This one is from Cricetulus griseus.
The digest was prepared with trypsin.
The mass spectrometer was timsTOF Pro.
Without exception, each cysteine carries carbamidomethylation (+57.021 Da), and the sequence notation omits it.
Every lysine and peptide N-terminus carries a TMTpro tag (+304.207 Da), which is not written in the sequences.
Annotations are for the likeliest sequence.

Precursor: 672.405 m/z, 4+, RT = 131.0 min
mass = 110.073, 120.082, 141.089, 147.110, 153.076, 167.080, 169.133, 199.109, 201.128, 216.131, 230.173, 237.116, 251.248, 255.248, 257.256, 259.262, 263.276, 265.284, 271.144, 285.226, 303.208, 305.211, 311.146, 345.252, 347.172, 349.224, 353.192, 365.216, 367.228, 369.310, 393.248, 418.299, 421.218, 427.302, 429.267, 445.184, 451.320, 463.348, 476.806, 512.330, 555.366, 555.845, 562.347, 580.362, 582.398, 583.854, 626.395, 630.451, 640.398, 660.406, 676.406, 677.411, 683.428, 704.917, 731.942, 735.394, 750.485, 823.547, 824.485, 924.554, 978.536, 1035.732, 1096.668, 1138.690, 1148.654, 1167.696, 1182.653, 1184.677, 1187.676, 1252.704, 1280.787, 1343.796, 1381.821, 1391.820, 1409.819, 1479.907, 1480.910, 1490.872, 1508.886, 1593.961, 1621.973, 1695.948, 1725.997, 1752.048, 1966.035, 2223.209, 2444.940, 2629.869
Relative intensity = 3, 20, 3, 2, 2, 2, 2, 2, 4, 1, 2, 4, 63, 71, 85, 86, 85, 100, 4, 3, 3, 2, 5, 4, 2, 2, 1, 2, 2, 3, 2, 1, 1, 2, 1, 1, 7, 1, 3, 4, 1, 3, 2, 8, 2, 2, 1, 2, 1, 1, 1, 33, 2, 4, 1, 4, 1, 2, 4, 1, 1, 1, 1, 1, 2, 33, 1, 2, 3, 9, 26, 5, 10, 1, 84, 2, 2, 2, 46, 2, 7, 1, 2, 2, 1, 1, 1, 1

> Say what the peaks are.
- imm(F), 120.082
- y1, 451.320
- b3 2+, 476.806
- b4 2+, 512.330
- b5 2+, 555.845
- y2-H2O, 562.347
- y2, 580.362
- y3, 677.411
- y4, 824.485
- b6, 1167.696
- b7, 1280.787
- precursor 2+, 1343.796
- a8, 1381.821
- b8-H2O, 1391.820
- b8, 1409.819
- b9-H2O, 1490.872
- b9, 1508.886
- b10, 1621.973

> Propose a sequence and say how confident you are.
KSQASGIEVIQLFPEK
Certainty: 99%
Also possible: n/a

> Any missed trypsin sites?
1 skipped, after K1.

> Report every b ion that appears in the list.
b3, b4, b5, b6, b7, b8, b9 and b10.

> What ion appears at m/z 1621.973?
The signal at m/z 1621.973 corresponds to b10, namely the first 10 residues (KSQASGIEVI), charge 1+.